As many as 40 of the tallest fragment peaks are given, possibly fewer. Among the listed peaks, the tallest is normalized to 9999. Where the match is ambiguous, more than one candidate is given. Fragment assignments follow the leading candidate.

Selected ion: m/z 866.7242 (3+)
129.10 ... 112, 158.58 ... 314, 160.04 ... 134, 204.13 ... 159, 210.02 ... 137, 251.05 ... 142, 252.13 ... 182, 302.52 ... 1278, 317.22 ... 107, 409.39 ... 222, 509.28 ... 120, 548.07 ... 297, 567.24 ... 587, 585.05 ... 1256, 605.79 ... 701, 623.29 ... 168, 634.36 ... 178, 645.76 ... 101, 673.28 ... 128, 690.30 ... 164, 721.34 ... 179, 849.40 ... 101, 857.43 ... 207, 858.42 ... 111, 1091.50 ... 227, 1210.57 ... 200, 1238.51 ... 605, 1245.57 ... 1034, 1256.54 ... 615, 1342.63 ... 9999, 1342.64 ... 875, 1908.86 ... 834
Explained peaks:
y2	204.13
y5	509.28
y7	721.34
y11	1091.50
y13	1245.57
y13²⁺	623.29
y14	1342.63
y20	1908.86
b8	690.30
b14	1256.54
y1-H2O	129.10
b8-NH3	673.28
b14-H2O	1238.51
int. PPG	252.13
int. PDGPEA	567.24
Candidates, best first:
1. SAASNTGTPDGPEAPPGPDASPDASFGK [90%]
Theoretical neutral mass: 2597.1518 Da; Precursor error: -0.4 ppm; Cleavages seen: 7 of 27; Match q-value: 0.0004; From protein: Membrane-associated phosphatidylinositol transfer protein 1 (PITPNM1, O00562)

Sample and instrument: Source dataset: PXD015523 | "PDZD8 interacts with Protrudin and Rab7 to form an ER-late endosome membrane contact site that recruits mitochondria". Sample origin: Homo sapiens. Experimental condition: strain: HCT116; material: cells; treatment: DSP crosslinking; extract: immunoprecipitation, on-bead tryptic digest. Proteolytic enzyme: trypsin. Mass spectrometer: Q Exactive Plus. Fragments with a clear isotope pattern were recalculated as singly charged ions.